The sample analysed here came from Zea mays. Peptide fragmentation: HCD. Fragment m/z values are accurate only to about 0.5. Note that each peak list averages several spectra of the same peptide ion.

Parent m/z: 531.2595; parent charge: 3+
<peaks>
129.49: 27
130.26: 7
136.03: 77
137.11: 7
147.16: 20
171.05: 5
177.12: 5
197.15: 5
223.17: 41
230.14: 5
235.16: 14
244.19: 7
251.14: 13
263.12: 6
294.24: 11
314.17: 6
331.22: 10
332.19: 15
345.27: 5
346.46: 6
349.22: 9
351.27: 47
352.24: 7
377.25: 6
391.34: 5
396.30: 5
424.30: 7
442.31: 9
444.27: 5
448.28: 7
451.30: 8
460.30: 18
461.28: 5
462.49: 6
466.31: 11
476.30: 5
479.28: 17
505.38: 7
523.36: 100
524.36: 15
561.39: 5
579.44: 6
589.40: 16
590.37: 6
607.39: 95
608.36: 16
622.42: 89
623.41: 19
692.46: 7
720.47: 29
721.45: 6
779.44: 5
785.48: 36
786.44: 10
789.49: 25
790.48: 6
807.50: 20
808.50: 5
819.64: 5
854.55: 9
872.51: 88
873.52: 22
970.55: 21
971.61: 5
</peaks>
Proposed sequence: KN[Deamidated]TDFISYVGDGFK (0.99)
Modifications: deamidation on N2
Molecular formula: C73H106N16O24
Calculated mass: 1590.7566 Da
Bond coverage: 12 of 13
Assignments:
| m/z | ion |
|---|---|
| 523.36 | y5 |
| 607.39 | b5 |
| 622.42 | y6 |
| 872.51 | y8 |
| 136.03 | imm. Y |
| 351.27 | y3 |
| 785.48 | y7 |
| 720.47 | b6 |
| 789.49 | b7-H2O |
| 873.52 | y8 isotope |
| 970.55 | b8 |
| 147.16 | y1 |
| 807.50 | b7 |
| 623.41 | y6 isotope |
| 460.30 | b4 |
| 608.36 | b5 isotope |
| 589.40 | b5-H2O |
| 524.36 | y5 isotope |
| 294.24 | y2 |
| 466.31 | y4 |
| 786.44 | y7 isotope |
| 442.31 | b4-H2O |
| 448.28 | y4-H2O |
| 352.24 | y3 isotope |
| 692.46 | a6 |
| 505.38 | y5-H2O |
| 244.19 | b2 |
| 721.45 | b6 isotope |
| 971.61 | b8 isotope |
| 461.28 | b4 isotope |
| 808.50 | b7 isotope |
| 345.27 | b3 |